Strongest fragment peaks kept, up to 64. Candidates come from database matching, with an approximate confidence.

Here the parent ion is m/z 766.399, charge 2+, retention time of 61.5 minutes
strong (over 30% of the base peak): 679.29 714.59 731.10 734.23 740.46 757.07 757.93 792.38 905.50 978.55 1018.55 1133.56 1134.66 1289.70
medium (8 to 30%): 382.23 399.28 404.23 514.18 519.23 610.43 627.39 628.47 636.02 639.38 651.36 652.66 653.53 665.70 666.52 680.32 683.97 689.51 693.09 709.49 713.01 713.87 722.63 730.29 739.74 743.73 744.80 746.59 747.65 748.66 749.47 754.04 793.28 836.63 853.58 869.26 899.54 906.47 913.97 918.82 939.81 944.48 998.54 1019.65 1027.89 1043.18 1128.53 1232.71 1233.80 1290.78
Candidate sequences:
1) NKGVDILIC(cam)DTAGR (prob. 99%)
Molecular formula: C63H110N20O22S
Calculated mass: 1530.7824 Da
Explained intensity: 59%
Backbone bonds with an ion: 10 of 13
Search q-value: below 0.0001
Source protein: Signal recognition particle receptor FtsY (ftsY, A0A0H3KG31)
Position in protein: 266-279
Precursor neutral mass: 1530.783 Da
Residues the ladder does not order: T11-R14
Assigned peaks: 404.23 y4, 519.23 y5, 679.29 y6, 792.38 y7, 905.50 y8, 1018.55 y9, 1133.56 y10, 1232.71 y11, 1289.70 y12, 709.49 y13^2, 399.28 b4, 514.18 b5, 627.39 b6, 740.46 b7, 853.58 b8, 1128.53 b10, 382.23 b4-NH3, 757.07 prec-H2O^2, 628.47 b6 isotope, 680.32 y6 isotope, 793.28 y7 isotope, 906.47 y8 isotope, 1019.65 y9 isotope, 1134.66 y10 isotope, 1233.80 y11 isotope, 1290.78 y12 isotope

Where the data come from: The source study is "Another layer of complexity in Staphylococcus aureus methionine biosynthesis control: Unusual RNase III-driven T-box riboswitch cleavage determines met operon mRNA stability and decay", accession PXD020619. The analysed material came from Staphylococcus aureus subsp. aureus str. Newman. Proteolytic enzyme: trypsin. Fragmentation: CID. The fragment scans are low resolution (about ±0.5 m/z).